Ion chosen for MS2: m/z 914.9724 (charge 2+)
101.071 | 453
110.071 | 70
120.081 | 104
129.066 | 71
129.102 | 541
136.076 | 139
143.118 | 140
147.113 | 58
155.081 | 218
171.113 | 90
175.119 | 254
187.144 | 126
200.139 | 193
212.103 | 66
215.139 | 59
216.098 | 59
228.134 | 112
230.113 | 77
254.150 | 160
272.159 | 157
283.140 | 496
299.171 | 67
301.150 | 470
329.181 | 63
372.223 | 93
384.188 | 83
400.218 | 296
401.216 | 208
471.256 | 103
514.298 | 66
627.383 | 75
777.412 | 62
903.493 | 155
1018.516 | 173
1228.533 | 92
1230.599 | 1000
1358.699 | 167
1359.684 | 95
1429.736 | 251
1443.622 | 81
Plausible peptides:
1. ATQVAKPDDFEILPER: confident, 99%
Elemental formula: C81H129N21O27; Error: -3.5 ppm; Cleavages seen: 10 of 15; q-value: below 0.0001; Protein: General L-amino acid-binding periplasmic protein AapJ (aapJ_1, A0ABR4R8J9); Location: 210-225; Species: Bordetella bronchiseptica; Precursor neutral mass: 1827.930 Da
Explained peaks: imm Q 101.071, imm F 120.081, internal VA-CO 143.118, b2-H2O 155.081, internal VA 171.113, y1 175.119, internal AK 200.139, internal TQ-H2O 212.103, internal QV 228.134, internal TQ 230.113, b3-H2O 283.140, internal QVA 299.171, b3 301.150, internal TQV 329.181, a4 372.223, y3-NH3 384.188, b4 400.218, y3 401.216, b5 471.256, y4 514.298, y5 627.383, y7 903.493, y8 1018.516, y10 1230.599, y11 1358.699, y12 1429.736

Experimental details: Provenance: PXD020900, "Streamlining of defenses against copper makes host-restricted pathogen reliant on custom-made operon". The sample comes from Bordetella bronchiseptica. Digestion enzyme: trypsin. Data were collected on Q Exactive.